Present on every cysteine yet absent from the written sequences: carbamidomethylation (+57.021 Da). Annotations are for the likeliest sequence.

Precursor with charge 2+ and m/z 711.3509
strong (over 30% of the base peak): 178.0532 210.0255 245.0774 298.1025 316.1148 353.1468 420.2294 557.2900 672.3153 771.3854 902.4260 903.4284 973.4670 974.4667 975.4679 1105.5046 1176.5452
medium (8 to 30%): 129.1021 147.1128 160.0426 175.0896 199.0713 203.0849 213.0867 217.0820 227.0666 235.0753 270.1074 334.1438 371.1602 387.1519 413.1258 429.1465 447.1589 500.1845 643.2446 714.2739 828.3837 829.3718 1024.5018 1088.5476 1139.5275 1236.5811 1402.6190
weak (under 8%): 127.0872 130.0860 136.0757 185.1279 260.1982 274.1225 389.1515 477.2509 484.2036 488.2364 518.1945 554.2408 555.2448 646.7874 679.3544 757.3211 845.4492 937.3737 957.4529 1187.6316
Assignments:
129.10 → y1-18
130.09 → y1-17
147.11 → y1
235.08 → b2
260.20 → y2
334.14 → b3
420.23 → y3
477.25 → y4
488.24 → y8^2
679.35 → p-64^2
828.38 → b7-18
957.45 → y8-18
975.47 → y8
1088.55 → y9
1187.63 → y10
Assignment: SM[Oxidation]VLFDHVGCLK
Estimated confidence: 65%
Could also be: n/a
Observed mass: 1420.687 Da

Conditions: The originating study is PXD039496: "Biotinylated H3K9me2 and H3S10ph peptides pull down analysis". The sample comes from Mus musculus. Conditions of this sample: strain: EGFP-SSC cell line; material: spermatogonial stem cell lysate; treatment: H3K9me2 peptide bait; time: 48 h differentiation co-culture; extract: biotin-streptavidin peptide pull-down, on-bead digest. Cleavage enzyme: trypsin. Note that the instrument was Orbitrap Fusion Lumos. Multiply charged fragments may be listed at their singly charged m/z, since the data were charge-deconvoluted.